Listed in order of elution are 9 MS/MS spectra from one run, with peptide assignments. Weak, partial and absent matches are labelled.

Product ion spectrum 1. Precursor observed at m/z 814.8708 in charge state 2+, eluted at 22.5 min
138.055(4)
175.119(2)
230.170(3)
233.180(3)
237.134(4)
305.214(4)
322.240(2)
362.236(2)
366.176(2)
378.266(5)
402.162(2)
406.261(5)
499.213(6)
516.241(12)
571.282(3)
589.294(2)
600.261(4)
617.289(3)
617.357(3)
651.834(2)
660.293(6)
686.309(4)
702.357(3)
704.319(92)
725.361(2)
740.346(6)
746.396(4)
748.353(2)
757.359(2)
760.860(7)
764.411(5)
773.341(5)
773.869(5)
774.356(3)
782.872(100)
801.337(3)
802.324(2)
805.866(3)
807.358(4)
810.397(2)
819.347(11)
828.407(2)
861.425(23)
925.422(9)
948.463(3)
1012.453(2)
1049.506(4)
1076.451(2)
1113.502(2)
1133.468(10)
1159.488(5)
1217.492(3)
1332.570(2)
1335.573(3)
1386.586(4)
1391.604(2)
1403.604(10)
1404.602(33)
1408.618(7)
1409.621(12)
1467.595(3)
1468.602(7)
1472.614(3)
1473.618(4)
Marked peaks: y4+ (516.241) | y5+ +T (617.289) | y6+ +S (704.319) | y7+ +N[Deamidated] (819.347) | y9+ +QE (1076.451) | b1+ +[TMTpro]-T (406.261) | b4+ +M[Oxidation]QE (810.397) | b5+ +N[Deamidated] (925.422) | b6+ +S (1012.453) | b7+ +T (1113.502) | b10++ +PRE (748.353) | y3-NH3+ (402.162) | y4-NH3+ (499.213) | y5-NH3+ (600.261) | y6-H2O+ (686.309) | y7-H2O+ (801.337) | y7-NH3+ (802.324) | y10-CH4SO+ (1159.488) | b3-CH4SO+ (617.357) | b4-CH4SO+ (746.396) | b5-CH4SO+ (861.425) | b6-CH4SO+ (948.463) | b7-CH4SO+ (1049.506) | a1+ (378.266) | p-CH4SO++ (782.872) | p-H2O++ (805.866) | whole tag (305.214)
Proposed peptide: [TMTpro]-TM[Oxidation]QEN[Deamidated]STPRED - 0.99
Molecular formula: C58[13C]7H106N16[15N]2O28S | Error: -3.1 ppm | Bonds covered: 7 of 10

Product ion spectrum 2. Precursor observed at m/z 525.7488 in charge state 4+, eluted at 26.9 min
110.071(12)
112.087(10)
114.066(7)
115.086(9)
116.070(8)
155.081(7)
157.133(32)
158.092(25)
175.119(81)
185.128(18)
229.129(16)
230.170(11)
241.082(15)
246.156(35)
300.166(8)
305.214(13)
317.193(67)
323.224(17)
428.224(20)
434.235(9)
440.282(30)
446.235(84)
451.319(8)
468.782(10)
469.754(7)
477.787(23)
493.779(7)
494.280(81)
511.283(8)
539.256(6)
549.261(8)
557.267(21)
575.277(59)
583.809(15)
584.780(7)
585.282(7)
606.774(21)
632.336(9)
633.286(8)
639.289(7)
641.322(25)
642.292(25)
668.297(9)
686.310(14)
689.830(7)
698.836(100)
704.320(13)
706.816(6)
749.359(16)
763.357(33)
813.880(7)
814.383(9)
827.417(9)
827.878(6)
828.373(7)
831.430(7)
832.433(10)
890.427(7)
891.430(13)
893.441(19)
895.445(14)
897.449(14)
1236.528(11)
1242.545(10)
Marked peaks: y1+ +R (175.119) | y2+ +A (246.156) | y3+ +A (317.193) | y4+ +E (446.235) | y5+ +E (575.277) | y6+ +E (704.320) | b5++ (468.782) | b7++ +N[Deamidated]D (583.809) | b8++ +D (641.322) | b9++ +D (698.836) | b10++ +E (763.357) | b11++ +E (827.878) | y1-NH3+ (158.092) | y2-NH3+ (229.129) | y3-NH3+ (300.166) | y4-H2O+ (428.224) | y5-H2O+ (557.267) | y6-H2O+ (686.310) | b9-H2O++ (689.830) | imm. R-NH3 (112.087) | whole tag (305.214) | b11++ M+1 (828.373)
Proposed peptide: [TMTpro]-IAYQRN[Deamidated]DDDEEEAAR - 0.90; else [TMTpro]-IAYQ[Deamidated]RNDDDEEEAAR - 0.05
Positional isomers that this scan does not fully resolve.
Molecular formula: C80[13C]7H135N23[15N]2O35 | Error: -3.2 ppm | Bonds covered: 9 of 14

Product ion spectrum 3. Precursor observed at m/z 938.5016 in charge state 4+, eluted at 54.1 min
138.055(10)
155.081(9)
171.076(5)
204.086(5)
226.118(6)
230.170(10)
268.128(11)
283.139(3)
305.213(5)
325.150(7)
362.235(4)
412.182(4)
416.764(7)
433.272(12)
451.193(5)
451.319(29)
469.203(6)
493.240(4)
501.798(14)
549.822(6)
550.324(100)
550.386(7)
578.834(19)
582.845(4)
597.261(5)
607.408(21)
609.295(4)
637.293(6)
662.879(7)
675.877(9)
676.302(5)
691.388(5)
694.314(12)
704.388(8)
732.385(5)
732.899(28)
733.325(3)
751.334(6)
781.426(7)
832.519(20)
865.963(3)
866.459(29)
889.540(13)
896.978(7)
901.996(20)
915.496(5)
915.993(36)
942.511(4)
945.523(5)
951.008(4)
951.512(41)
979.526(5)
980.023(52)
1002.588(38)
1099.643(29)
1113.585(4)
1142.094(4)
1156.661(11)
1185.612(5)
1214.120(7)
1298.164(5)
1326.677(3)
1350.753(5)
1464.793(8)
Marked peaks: y1+ +K[TMTpro] (451.319) | y2+ +V (550.386) | y3+ +G (607.408) | y5+ +PQ (832.519) | y5++ (416.764) | y6+ +G (889.540) | y7+ +P[Oxidation] (1002.588) | y7++ (501.798) | y8+ +P (1099.643) | y8++ (550.324) | y9+ +G (1156.661) | y9++ (578.834) | y11++ +PA (662.879) | y12++ +G (691.388) | y17++ (896.978) | b1+ +[TMTpro]-G (362.235) | b2+ +A (433.272) | b5+ +P[Oxidation]GE (732.385) | b6++ +K[TMTpro] (582.845) | b8+ +GE (1350.753) | b8++ (675.877) | b9++ +G (704.388) | b10+ +G (1464.793) | b10++ (732.899) | b11++ +P (781.426) | b13++ +P[Oxidation]G (866.459) | b14++ +V (915.993) | b15++ +A (951.512) | b16++ +G (980.023) | b19++ +PP[Oxidation]G (1113.585) | b20++ +G (1142.094) | b21++ +S (1185.612) | b22++ +G (1214.120) | b24++ +PA (1298.164) | b25++ +G (1326.677) | b15-H2O++ (942.511) | int(GP) (155.081) | int(P[Oxidation]G) (171.076) | int(PQ) (226.118) | int(GPP[Oxidation]) (268.128) | int(GPQ) (283.139) | int(GGPP[Oxidation]) (325.150) | int(PP[Oxidation]GGS) (412.182) | int(PP[Oxidation]GGSG) (469.203) | int(PP[Oxidation]GPQ) (493.240) | whole tag (305.213)
Proposed peptide: [TMTpro]-GAP[Oxidation]GEK[TMTpro]GEGGPP[Oxidation]GVAGPP[Oxidation]GGSGPAGPP[Oxidation]GPQGVK[TMTpro] - 0.65

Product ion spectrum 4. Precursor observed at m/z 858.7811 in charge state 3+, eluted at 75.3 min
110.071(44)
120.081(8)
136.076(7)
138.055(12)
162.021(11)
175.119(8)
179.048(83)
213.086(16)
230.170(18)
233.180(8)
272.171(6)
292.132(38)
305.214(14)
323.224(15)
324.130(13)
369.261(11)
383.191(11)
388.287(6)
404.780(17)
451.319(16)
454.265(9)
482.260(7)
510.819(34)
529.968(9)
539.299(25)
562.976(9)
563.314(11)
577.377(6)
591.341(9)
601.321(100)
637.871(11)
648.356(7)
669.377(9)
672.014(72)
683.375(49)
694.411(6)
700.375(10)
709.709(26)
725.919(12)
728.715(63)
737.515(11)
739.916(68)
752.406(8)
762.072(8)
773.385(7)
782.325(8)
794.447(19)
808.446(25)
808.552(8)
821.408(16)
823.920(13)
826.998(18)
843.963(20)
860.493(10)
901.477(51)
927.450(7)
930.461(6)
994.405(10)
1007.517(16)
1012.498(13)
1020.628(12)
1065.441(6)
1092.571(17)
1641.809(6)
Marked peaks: y1+ +C[Carbamidomethyl] (179.048) | y2+ +L (292.132) | y7+ (773.385) | b1+ +[TMTpro]-K[TMTpro] (737.515) | b1++ (369.261) | b2+ +A (808.552) | b2++ (404.780) | b4+ +PD (1020.628) | b4++ (510.819) | b8++ (683.375) | b9++ +L (739.916) | b10++ +H (808.446) | b11++ +A (843.963) | b12++ +D (901.477) | b14++ +PD (1007.517) | b16++ +LG (1092.571) | int(PD) (213.086) | int(HAD) (324.130) | int(PDLG) (383.191) | int(PDLGV) (482.260) | imm. H (110.071) | whole tag (305.214)
Proposed peptide: [TMTpro]-K[TMTpro]APDAGGC[Carbamidomethyl]LHADPDLGVLC[Carbamidomethyl] - 0.99
Molecular formula: C98[13C]14H182N26[15N]4O34S2 | Error: -0.5 ppm | Bonds covered: 12 of 18

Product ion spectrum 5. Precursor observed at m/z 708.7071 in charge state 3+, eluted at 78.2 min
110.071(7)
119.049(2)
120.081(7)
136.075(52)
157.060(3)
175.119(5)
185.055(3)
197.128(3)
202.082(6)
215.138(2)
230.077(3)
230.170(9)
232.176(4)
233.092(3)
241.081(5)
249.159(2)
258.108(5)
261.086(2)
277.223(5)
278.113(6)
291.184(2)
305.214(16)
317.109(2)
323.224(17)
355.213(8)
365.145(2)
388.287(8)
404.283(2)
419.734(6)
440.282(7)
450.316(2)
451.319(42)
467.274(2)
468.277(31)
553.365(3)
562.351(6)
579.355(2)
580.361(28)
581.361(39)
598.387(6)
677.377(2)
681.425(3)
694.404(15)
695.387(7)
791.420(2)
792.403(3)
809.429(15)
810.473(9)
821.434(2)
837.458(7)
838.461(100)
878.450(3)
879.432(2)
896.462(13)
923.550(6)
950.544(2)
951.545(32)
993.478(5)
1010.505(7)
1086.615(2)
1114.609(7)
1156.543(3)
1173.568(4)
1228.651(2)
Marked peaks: y1+ +K[TMTpro] (451.319) | y2+ +Q[Deamidated] (580.361) | y3+ +N (694.404) | y4+ +N[Deamidated] (809.429) | y5+ +S (896.462) | y6+ +N (1010.505) | y7+ +Y (1173.568) | b1+ +[TMTpro]-Y (468.277) | b2+ +L (581.361) | b4+ +QE (838.461) | b5+ +I (951.545) | b6+ +Y (1114.609) | b7+ +N (1228.651) | y2-H2O+ (562.351) | y3-NH3+ (677.377) | y4-H2O+ (791.420) | y4-NH3+ (792.403) | y5-H2O+ (878.450) | y5-NH3+ (879.432) | y6-NH3+ (993.478) | y7-NH3+ (1156.543) | b4-NH3+ (821.434) | a1+ (440.282) | a2+ (553.365) | a3+ (681.425) | a5+ (923.550) | a6+ (1086.615) | int(NS) (202.082) | int(N[Deamidated]N) (230.077) | int(QE) (258.108) | int(YN) (278.113) | int(NSN[Deamidated]) (317.109) | int(YNS) (365.145) | imm. Y (136.075) | whole tag (305.214)
Proposed peptide: [TMTpro]-YLQEIYNSN[Deamidated]NQ[Deamidated]K[TMTpro] - 0.70; else [TMTpro]-YLQEIYNSNN[Deamidated]Q[Deamidated]K[TMTpro] - 0.25
Positional isomers that this scan does not fully resolve.

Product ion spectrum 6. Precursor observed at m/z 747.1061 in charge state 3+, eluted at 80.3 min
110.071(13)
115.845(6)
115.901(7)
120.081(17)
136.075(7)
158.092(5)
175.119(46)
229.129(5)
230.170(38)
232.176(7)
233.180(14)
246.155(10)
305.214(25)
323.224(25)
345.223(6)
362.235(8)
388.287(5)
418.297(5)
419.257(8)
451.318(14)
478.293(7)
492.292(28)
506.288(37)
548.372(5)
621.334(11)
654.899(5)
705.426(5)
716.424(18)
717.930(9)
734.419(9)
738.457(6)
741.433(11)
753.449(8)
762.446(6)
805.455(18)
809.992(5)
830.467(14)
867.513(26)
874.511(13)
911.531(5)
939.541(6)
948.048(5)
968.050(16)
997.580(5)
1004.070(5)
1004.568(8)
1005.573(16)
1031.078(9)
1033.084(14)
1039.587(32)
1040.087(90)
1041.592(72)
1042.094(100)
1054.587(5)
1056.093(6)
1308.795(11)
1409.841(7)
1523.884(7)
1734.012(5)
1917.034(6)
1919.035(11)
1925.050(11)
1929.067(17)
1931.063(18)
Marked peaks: no ion series assigned
Proposed peptide: unknown

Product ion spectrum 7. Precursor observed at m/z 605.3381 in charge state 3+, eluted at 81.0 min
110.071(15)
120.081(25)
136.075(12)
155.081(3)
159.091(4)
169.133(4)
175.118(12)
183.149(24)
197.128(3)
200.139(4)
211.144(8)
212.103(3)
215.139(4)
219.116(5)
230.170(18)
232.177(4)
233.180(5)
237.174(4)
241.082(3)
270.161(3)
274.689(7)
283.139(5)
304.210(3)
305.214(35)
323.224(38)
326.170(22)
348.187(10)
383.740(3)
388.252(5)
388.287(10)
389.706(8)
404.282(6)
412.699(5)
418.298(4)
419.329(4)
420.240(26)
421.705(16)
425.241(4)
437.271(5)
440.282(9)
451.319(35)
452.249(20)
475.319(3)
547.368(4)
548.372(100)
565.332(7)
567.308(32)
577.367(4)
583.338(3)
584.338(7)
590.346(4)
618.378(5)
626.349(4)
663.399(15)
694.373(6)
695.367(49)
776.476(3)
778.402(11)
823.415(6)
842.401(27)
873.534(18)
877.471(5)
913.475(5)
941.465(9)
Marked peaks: y1+ +K[TMTpro] (451.319) | y2+ +P (548.372) | y2++ (274.689) | y3+ +D (663.399) | y4+ +L (776.476) | y5+ +P (873.534) | y5++ (437.271) | b1+ +[TMTpro]-N[Deamidated] (420.240) | b2+ +F (567.308) | b3+ +Q (695.367) | b4+ +M[Oxidation] (842.401) | b5+ +V (941.465) | b4-CH4SO+ (778.402) | b5-CH4SO+ (877.471) | a5+ (913.475) | int(VP-CO) (169.133) | int(PL-CO) (183.149) | int(VP) (197.128) | int(PL) (211.144) | int(PLD) (326.170) | int(VPLD) (425.241) | imm. F (120.081) | whole tag (305.214)
Proposed peptide: [TMTpro]-N[Deamidated]FQM[Oxidation]VPLDPK[TMTpro] - 0.99
Molecular formula: C70[13C]14H134N14[15N]4O23S | Error: -0.9 ppm | Bonds covered: 9 of 9

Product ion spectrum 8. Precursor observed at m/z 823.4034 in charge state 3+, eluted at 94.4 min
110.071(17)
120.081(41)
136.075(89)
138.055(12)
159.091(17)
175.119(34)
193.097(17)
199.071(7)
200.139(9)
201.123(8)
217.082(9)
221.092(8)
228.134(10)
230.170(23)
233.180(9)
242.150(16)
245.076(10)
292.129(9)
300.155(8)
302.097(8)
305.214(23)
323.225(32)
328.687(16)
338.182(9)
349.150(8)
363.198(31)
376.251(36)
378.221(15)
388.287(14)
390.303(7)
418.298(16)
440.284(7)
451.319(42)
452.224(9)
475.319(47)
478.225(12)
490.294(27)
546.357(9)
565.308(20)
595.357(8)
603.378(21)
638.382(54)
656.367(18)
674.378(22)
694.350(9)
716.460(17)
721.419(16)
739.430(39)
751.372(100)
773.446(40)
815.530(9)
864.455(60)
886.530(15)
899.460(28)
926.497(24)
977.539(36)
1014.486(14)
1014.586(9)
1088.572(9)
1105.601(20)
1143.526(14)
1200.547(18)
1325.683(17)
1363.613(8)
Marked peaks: y1+ +R (175.119) | y2+ +Y (338.182) | y3+ +N (452.224) | y4+ +I (565.308) | y5+ +E (694.350) | y6+ +G (751.372) | y7+ +L (864.455) | y8+ +L (977.539) | y9+ +Q (1105.601) | y11+ +GY (1325.683) | b1+ +[TMTpro]-A (376.251) | b2+ +V (475.319) | b3+ +Y (638.382) | b4+ +T (739.430) | b5+ +C[Carbamidomethyl] (899.460) | b6+ +N[Deamidated] (1014.486) | b7+ +E (1143.526) | b8+ +G (1200.547) | b9+ +Y (1363.613) | y9-NH3+ (1088.572) | b4-H2O+ (721.419) | int(GY-CO) (193.097) | int(IN-CO) (200.139) | int(N[Deamidated]E-CO) (217.082) | int(GY) (221.092) | int(IN) (228.134) | int(QL) (242.150) | int(N[Deamidated]E) (245.076) | int(YQ) (292.129) | int(LGE) (300.155) | int(N[Deamidated]EG) (302.097) | int(GYQ) (349.150) | imm. Y (136.075) | whole tag (305.214)
Proposed peptide: [TMTpro]-AVYTC[Carbamidomethyl]N[Deamidated]EGYQLLGEINYR - 0.99
Molecular formula: C103[13C]7H167N25[15N]2O35S | Error: -5.3 ppm | Bonds covered: 17 of 17

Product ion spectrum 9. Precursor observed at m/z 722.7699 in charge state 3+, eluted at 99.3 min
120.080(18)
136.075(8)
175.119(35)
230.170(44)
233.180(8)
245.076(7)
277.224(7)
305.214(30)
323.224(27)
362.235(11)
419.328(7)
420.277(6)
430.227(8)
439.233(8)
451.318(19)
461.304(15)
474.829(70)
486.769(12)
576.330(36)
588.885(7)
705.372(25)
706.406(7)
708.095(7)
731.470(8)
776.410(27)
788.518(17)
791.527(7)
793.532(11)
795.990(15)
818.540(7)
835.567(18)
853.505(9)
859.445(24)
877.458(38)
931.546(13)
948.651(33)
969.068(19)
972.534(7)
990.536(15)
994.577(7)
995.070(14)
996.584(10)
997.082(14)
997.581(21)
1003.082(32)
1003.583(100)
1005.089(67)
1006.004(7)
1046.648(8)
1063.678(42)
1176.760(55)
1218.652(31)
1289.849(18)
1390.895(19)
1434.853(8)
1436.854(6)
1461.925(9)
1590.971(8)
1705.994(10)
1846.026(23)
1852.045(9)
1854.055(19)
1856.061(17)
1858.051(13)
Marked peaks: no ion series assigned
Proposed peptide: unidentified

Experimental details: Taxonomy: Homo sapiens. Proteins were cut into peptides with trypsin. Acquisition details: instrument Orbitrap Exploris 480, fragmentation HCD.